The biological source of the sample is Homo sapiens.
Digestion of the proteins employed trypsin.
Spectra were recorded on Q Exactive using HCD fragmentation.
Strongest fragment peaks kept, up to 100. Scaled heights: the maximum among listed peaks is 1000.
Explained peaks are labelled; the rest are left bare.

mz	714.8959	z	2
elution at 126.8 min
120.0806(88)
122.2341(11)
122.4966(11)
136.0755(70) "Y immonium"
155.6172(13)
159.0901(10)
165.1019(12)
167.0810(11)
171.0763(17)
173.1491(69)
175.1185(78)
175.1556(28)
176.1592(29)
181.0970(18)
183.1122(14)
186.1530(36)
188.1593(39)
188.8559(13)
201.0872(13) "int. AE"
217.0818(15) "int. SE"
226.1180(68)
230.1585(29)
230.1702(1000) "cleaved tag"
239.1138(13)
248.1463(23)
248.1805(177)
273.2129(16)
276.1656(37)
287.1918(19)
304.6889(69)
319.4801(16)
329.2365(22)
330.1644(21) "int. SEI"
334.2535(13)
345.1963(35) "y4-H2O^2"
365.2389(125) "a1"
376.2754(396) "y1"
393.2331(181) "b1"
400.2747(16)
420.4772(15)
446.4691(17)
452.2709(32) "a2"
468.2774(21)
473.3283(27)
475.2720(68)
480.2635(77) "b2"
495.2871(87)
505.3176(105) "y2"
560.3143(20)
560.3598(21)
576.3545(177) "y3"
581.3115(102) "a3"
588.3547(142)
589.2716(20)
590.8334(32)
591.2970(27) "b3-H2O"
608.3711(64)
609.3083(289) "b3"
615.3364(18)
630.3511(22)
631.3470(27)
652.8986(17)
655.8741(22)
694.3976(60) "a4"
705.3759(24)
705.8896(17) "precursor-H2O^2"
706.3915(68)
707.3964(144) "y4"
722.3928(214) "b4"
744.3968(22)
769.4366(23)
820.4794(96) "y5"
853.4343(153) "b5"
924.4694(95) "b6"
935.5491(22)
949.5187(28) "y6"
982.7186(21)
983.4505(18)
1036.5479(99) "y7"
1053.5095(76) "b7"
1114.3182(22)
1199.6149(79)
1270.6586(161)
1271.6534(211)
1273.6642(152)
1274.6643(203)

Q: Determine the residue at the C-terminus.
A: Lysine, i.e. K.

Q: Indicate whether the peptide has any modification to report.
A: Reportable modification: yes; a TMT 6/10/11-plex tag on the N-terminus and a TMT 6/10/11-plex tag on K8.

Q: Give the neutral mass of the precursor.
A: From (m/z − 1.00728) × 2 we get 1427.777 Da.

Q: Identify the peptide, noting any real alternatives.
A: (+229.16)-YSEIMAEK(+229.16)
P(correct): 99%

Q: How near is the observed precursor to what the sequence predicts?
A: The m/z should be 714.8941 in theory, so the error is +2.6 ppm.

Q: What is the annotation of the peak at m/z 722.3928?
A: What appears at m/z 722.3928 is b4, namely the first 4 residues (YSEI), charge 1+.

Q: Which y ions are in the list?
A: y1, y2, y3, y4, y5, y6 and y7.

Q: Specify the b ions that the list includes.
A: b1, b2, b3, b4, b5, b6 and b7.